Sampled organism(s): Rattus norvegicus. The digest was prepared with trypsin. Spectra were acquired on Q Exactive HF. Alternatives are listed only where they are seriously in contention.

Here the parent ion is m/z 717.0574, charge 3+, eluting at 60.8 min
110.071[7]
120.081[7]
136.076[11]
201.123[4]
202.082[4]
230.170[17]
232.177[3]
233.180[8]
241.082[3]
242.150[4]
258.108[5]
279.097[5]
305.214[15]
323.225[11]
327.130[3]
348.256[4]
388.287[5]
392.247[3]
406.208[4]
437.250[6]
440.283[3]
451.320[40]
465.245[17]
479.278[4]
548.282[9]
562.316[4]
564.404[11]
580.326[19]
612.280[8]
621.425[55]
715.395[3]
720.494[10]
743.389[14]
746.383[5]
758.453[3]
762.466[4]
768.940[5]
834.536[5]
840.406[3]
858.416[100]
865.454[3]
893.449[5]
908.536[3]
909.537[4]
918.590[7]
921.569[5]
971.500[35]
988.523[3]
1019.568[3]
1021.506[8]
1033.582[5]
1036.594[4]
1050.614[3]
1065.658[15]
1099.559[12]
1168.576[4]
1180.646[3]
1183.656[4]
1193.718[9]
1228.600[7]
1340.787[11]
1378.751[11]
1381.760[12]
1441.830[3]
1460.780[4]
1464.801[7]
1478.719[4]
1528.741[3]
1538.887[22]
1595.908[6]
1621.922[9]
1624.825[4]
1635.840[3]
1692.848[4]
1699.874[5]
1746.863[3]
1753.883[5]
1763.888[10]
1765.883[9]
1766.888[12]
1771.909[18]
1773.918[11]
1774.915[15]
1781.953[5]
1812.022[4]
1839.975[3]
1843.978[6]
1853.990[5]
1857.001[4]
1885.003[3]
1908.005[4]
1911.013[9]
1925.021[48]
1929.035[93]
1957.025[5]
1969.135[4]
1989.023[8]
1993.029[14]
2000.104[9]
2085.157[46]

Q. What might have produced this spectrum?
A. [TMTpro]-SSTYDLQESNVGLK[TMTpro]
Match confidence: 99%
Runners-up: none close

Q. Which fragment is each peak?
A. y1+ 451.320, y2+ 564.404, y3+ 621.425, y4+ 720.494, y5+ 834.536, y6+ 921.569, y7+ 1050.614, b1+ 392.247, b2+ 479.278, b3+ 580.326, b4+ 743.389, b5+ 858.416, b6+ 971.500, b7+ 1099.559, b8+ 1228.600, b11+ 1528.741, y7-NH3+ 1033.582, b3-H2O+ 562.316, b5-H2O+ 840.406, a4+ 715.395, Y immonium 136.076, whole tag 305.214

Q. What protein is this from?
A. Septin (Septin6, A0A8I6AA08), residues 83 to 96.

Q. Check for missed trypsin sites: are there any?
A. No site was missed.

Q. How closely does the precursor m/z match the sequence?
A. Calc. m/z 717.0593, error -2.6 ppm.

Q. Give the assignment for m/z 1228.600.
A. m/z: 1228.600 | Ion: b8+ | Description: the first 8 residues (SSTYDLQE), charge 1+